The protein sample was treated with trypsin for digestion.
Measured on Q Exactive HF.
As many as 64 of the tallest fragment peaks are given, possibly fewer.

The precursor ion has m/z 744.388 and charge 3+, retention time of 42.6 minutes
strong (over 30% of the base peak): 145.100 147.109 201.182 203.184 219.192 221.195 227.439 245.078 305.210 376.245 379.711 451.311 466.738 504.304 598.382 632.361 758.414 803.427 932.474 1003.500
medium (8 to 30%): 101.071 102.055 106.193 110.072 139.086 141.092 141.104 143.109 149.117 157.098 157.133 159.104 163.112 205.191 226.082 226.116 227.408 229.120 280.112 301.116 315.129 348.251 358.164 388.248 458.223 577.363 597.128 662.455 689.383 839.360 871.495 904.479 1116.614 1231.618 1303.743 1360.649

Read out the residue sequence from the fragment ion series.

Neutral precursor mass: 2230.142 Da, from m/z 744.388 at charge 3+.

The y series goes from the C-terminus, and its starting value is water plus a proton (19.018):
y1 451.311: +432.293 = K(+304.21)
y2 598.382: +147.071 = F
y3 758.414: +160.032 = C(+57.02)
y4 871.495: +113.081 = L/I
Spacing between the final y ion and MH+: 1359.65 = unidentified residues

For the b series, read from the N-terminus and start from a proton (1.007):
b1 376.245: +375.238 = A with the terminal +304.21
b2 504.304: +128.059 = Q
b3 632.361: +128.057 = Q
b4 689.383: +57.022 = G
b5 803.427: +114.044 = N
b6 932.474: +129.047 = E
b7 1003.500: +71.026 = A
b9 1231.618: +228.118 = a gap (could be D + L/I, or E + V, in either order)
b10 1360.649: +129.031 = E

Partial sequence: [iTRAQ8plex]-AQQGNEA[228.118]ELC[Carbamidomethyl]FK[iTRAQ8plex]. Mass does not tell L from I, so L stands for either.

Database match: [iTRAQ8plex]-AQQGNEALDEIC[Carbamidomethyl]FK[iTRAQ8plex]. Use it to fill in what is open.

228.118 = LD (calculated 228.111)
Whole peptide: calculated 2230.151 Da, measured 2230.142.

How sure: almost certain, 99%
Peak labels:
ion	m/z
Imm-Q	101.07
Imm-E	102.06
cleaved tag	305.21
internal NEA	315.13
a1	348.25
b1	376.25
y3^2+	379.71
y1	451.31
b2	504.30
y2	598.38
b3	632.36
b4	689.38
y3	758.41
b5	803.43
y4	871.50
b6	932.47
b7	1003.50
b9	1231.62
b10	1360.65